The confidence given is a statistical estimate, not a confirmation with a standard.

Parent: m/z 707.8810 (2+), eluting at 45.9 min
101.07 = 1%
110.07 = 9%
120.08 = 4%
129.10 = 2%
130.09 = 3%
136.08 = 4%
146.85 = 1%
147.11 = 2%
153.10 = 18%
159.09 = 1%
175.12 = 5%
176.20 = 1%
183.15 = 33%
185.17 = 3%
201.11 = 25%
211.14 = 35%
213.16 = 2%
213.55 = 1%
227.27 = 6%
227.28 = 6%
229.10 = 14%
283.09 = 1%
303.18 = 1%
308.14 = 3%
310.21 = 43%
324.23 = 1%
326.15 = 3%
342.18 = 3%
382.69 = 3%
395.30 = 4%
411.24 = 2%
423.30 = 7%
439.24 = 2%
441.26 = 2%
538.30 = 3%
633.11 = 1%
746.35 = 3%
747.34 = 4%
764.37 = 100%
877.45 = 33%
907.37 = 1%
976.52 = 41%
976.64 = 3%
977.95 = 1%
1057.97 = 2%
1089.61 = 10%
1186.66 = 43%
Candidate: PMPIVIPSYNGAR (99%)
Modifications: none; Precursor error: +2.5 ppm; Intensity explained: 85%; Backbone bonds with an ion: 7 of 12; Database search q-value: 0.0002; Precursor neutral mass: 1413.747 Da; Order not shown by the fragments: P1-M2, P7-N10, G11-A12
What each peak is:
  136.08 Y immonium
  175.12 y1
  183.15 int PI-CO
  185.17 int IV-CO
  201.11 a2
  211.14 int PI
  213.16 int IV
  229.10 b2
  303.18 y3
  308.14 b3-H2O
  310.21 int PIV
  326.15 b3
  342.18 int MPI
  382.69 y7++
  411.24 a4
  423.30 int PIVI
  439.24 b4
  441.26 int MPIV
  538.30 b5
  746.35 y7-H2O
  747.34 y7-NH3
  764.37 y7
  877.45 y8
  976.52 y9
  1089.61 y10
  1186.66 y11

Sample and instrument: Cleavage enzyme: trypsin. The method of fragmentation was HCD.